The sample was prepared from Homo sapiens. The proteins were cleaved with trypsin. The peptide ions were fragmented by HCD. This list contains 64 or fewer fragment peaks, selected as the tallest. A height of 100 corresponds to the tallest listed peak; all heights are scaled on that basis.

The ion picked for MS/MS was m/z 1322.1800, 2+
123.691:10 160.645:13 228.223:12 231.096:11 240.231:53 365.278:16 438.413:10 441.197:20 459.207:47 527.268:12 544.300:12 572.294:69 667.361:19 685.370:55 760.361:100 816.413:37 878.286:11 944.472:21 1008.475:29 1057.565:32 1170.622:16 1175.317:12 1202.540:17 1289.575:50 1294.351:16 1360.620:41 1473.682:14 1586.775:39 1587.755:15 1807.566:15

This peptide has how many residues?
The peptide has 23 residues.

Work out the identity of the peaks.
760.36 (y6+), 1008.48 (y8+), 1202.54 (y10+), 1289.58 (y11+), 1360.62 (y12+), 1473.68 (y13+), 1586.78 (y14+), 459.21 (b4+), 572.29 (b5+), 685.37 (b6+), 816.41 (b7+), 944.47 (b8+), 1057.57 (b9+), 1170.62 (b10+), 441.20 (b4-H2O+), 667.36 (b6-H2O+), 231.10 (TE internal)

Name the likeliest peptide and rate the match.
DITELLMQLLLASGHTFPC[+57.0215]QLDK
ID confidence: 0.99